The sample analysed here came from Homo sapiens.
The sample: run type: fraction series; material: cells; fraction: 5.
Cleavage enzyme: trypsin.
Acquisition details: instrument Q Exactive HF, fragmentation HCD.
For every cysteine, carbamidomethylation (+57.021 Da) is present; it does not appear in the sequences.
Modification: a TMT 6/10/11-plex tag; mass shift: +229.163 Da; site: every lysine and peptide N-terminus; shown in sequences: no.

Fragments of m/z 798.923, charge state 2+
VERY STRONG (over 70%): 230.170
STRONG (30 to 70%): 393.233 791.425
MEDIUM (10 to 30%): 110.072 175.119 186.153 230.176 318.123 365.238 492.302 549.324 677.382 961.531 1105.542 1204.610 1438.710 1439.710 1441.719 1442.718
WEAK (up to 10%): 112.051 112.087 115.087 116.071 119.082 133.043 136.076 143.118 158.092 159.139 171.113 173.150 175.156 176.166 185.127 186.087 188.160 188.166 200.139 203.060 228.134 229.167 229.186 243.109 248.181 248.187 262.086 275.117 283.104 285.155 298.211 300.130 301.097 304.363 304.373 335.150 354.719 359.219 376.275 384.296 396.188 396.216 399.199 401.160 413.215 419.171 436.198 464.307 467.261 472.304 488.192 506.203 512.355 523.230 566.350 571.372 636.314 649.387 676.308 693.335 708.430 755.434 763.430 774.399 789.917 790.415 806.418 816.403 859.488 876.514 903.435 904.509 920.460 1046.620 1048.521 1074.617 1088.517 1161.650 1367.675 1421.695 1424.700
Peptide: YVGQNIGLSTCR
Estimated probability: 0.99
Modifications: only the fixed ones
Molecular formula: C65[13C]4H114N19[15N]O21S
Theoretical neutral mass: 1595.8293 Da
Cleavages seen: 11 of 11
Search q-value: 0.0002
Measured neutral mass: 1595.831 Da
Annotated peaks:
* 175.119 = y1
* 335.150 = y2
* 436.198 = y3
* 523.230 = y4
* 636.314 = y5
* 693.335 = y6
* 806.418 = y7
* 920.460 = y8
* 1048.521 = y9
* 1105.542 = y10
* 1204.610 = y11
* 393.233 = b1
* 492.302 = b2
* 549.324 = b3
* 677.382 = b4
* 791.425 = b5
* 904.509 = b6
* 961.531 = b7
* 1074.617 = b8
* 1161.650 = b9
* 158.092 = y1-NH3
* 318.123 = y2-NH3
* 419.171 = y3-NH3
* 506.203 = y4-NH3
* 676.308 = y6-NH3
* 903.435 = y8-NH3
* 1088.517 = y10-NH3
* 774.399 = b5-NH3
* 365.238 = a1
* 464.307 = a2
* 649.387 = a4
* 763.430 = a5
* 876.514 = a6
* 1046.620 = a8
* 789.917 = precursor-H2O 2+
* 790.415 = precursor-NH3 2+
* 143.118 = int IG-CO
* 171.113 = int IG
* 186.087 = int GQ
* 200.139 = int NI-CO
* 228.134 = int NI
* 243.109 = int QN
* 262.086 = int TC
* 285.155 = int VGQ
* 300.130 = int GQN
* 399.199 = int VGQN
* 413.215 = int GQNI
* 112.087 = imm(R-NH3)
* 133.043 = imm(C(cam))
* 136.076 = imm(Y)
* 230.170 = intact tag